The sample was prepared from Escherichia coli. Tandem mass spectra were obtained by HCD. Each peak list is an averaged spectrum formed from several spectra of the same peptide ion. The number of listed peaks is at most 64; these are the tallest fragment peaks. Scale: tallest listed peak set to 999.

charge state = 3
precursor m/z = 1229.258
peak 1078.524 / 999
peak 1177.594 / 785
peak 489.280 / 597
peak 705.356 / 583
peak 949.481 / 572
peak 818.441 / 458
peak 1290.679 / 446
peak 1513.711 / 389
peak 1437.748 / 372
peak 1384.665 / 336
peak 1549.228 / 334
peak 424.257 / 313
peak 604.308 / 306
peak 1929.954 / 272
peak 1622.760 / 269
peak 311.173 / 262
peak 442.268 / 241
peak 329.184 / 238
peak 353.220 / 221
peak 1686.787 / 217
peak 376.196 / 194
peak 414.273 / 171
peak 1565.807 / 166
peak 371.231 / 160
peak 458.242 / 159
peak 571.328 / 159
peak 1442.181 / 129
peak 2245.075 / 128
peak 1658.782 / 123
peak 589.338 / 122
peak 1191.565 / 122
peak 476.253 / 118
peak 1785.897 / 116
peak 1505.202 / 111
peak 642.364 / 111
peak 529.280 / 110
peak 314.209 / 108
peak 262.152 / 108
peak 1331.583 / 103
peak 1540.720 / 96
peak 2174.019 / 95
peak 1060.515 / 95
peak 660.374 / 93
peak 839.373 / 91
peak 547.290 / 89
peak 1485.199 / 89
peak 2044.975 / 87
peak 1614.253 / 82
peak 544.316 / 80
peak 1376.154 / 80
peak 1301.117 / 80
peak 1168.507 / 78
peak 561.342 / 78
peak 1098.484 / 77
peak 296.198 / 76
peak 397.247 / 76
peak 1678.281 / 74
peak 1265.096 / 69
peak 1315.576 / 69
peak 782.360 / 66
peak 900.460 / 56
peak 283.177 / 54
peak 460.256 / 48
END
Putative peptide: SLIGAFAGSNPAAFHAEDGSGYQFLVEMLTDLNSR (confident)
Molecular formula: C163H245N43O53S
Calculated mass: 3684.7519 Da
Explained peaks: 262.15 y2 +SR, 376.20 y3 +N, 489.28 y4 +L, 604.31 y5 +D, 705.36 y6 +T, 818.44 y7 +L, 949.48 y8 +M, 1078.52 y9 +E, 1177.59 y10 +V, 1290.68 y11 +L, 1437.75 y12 +F, 1565.81 y13 +Q, 1785.90 y15 +GY, 1929.95 y17 +GS, 2044.98 y18 +D, 2174.02 y19 +E, 1191.57 y21^2+ +HA, 1265.10 y22^2+ +F, 1384.67 y25^2+ +PAA, 1485.20 y27^2+ +SN, 1513.71 y28^2+ +G, 1549.23 y29^2+ +A, 1622.76 y30^2+ +F, 1686.79 y32^2+ +GA, 314.21 b3 +SLI, 371.23 b4 +G, 442.27 b5 +A, 589.34 b6 +F, 660.37 b7 +A, 1060.52 y9-18, 1376.15 y25-17^2+, 1505.20 y28-17^2+, 1540.72 y29-17^2+, 1614.25 y30-17^2+, 1678.28 y32-17^2+, 296.20 b3-18, 353.22 b4-18, 424.26 b5-18, 571.33 b6-18, 642.36 b7-18, 900.46 b10-18, 414.27 a5, 561.34 a6